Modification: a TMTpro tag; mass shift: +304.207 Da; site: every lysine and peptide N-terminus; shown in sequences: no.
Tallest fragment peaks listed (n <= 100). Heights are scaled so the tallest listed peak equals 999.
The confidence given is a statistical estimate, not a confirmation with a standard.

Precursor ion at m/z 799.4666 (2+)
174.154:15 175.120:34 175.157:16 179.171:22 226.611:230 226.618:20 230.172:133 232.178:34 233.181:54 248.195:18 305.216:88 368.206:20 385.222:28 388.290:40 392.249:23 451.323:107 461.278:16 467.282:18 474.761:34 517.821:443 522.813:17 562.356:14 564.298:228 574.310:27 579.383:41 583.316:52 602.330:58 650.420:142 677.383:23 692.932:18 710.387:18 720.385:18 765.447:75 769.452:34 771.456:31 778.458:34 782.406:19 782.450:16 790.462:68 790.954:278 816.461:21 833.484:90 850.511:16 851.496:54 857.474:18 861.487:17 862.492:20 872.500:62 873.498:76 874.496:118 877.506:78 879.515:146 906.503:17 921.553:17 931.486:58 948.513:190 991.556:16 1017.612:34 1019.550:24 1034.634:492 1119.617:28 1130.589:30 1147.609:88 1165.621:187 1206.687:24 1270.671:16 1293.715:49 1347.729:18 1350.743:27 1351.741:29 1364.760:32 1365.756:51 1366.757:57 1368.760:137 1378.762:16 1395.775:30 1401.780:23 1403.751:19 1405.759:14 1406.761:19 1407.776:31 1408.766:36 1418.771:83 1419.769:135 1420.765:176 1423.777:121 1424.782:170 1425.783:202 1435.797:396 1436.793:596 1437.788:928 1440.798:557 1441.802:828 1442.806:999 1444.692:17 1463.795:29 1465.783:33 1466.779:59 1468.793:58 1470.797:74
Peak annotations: intact tag at 305.216, int(DLR) at 385.222, b1 at 392.249, y1 at 451.323, y5(2+) at 461.278, b6(2+) at 474.761, y6(2+) at 517.821, y2-NH3 at 562.356, b3 at 564.298, b8(2+) at 574.310, y2 at 579.383, y3 at 650.420, b4 at 677.383, y4 at 765.447, precursor-H2O(2+) at 790.462, precursor-NH3(2+) at 790.954, b5-NH3 at 816.461, b5 at 833.484, y5 at 921.553, b6-NH3 at 931.486, b6 at 948.513, a7 at 991.556, y6-NH3 at 1017.612, b7 at 1019.550, y6 at 1034.634, a8 at 1119.617, b8-NH3 at 1130.589, b8 at 1147.609, y8 at 1206.687
Suggested sequence: SGDLRDAQK (confident)
PTMs: only the fixed ones | Molecular formula: C55[13C]14H118N16[15N]4O22 | Theoretical neutral mass: 1596.9081 Da | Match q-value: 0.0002 | Measured neutral mass: 1596.919 Da | Residues whose order the peaks leave open: G2-D3

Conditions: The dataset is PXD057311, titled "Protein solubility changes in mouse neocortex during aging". Sampled organism(s): Mus musculus. The study examines how protein solubility changes in mouse neocortex during aging, profiling the insoluble proteome (insolubilome) as a readout of proteostasis. Neocortex tissue fractions from mice of different ages were labelled with 18-plex TMT, pooled and fractionated, so every run contains all conditions. Conditions of this sample: run type: fraction series; material: neocortex; fraction: basic pH fraction 64. Peptides were generated by digestion with trypsin. Fragmentation: HCD; instrument: Orbitrap Exploris 480.